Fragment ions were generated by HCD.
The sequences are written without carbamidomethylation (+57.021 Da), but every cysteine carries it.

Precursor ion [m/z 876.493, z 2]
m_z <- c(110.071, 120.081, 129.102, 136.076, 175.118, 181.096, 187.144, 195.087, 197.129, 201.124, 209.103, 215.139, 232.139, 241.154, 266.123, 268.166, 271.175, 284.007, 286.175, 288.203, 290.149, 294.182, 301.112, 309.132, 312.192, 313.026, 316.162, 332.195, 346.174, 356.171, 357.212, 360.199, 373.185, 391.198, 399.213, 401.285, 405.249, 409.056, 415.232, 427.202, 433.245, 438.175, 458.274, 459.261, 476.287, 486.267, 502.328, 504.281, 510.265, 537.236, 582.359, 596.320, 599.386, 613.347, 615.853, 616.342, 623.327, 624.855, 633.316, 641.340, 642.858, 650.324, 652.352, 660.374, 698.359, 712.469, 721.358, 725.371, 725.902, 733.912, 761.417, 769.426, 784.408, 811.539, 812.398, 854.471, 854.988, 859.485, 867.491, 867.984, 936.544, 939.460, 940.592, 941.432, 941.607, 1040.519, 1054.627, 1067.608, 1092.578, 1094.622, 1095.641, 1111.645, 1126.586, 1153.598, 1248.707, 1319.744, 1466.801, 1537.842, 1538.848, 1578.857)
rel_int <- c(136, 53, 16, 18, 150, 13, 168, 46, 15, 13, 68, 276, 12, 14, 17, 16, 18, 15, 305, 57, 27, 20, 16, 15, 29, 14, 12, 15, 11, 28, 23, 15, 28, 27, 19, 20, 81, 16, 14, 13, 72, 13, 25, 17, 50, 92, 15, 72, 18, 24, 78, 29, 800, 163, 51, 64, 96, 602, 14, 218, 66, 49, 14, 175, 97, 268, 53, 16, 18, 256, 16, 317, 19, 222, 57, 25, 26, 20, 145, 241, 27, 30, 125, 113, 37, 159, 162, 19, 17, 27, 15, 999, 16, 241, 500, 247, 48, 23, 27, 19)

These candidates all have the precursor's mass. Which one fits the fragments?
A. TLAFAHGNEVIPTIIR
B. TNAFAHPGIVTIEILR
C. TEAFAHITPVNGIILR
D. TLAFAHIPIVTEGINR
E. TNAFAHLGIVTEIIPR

A, TLAFAHGNEVIPTIIR. How many b and y ions match? 27 for A, 3 for B, 3 for C, 16 for D and 3 for E.

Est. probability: 99%
Assigned peaks:
110.07 → imm H
120.08 → imm F
175.12 → y1
187.14 → a2
195.09 → int HG
197.13 → b2-H2O
209.10 → int AH
215.14 → b2
266.12 → int AHG
268.17 → b3-H2O
271.18 → y2-NH3
286.18 → b3
288.20 → y2
290.15 → int AFA
294.18 → int IPT-H2O
301.11 → int GNE
309.13 → int HGN
312.19 → int IPT
332.20 → int LAF
356.17 → int FAH
401.29 → y3
405.25 → a4
415.23 → b4-H2O
433.25 → b4
438.18 → int HGNE
476.29 → a5
486.27 → b5-H2O
502.33 → y4
504.28 → b5
582.36 → y5-NH3
599.39 → y5
613.35 → a6
615.85 → y11-H2O++
616.34 → y11-NH3++
623.33 → b6-H2O
624.86 → y11++
641.34 → b6
660.37 → y12++
698.36 → b7
712.47 → y6
733.91 → y13++
769.43 → y14++
784.41 → a8
811.54 → y7
812.40 → b8
867.49 → precursor-H2O++
867.98 → precursor-NH3++
940.59 → y8
1040.52 → b10
1054.63 → y9
1094.62 → y10-NH3
1111.65 → y10
1153.60 → b11
1248.71 → y11
1319.74 → y12
1466.80 → y13
1537.84 → y14
1538.85 → y14 M+1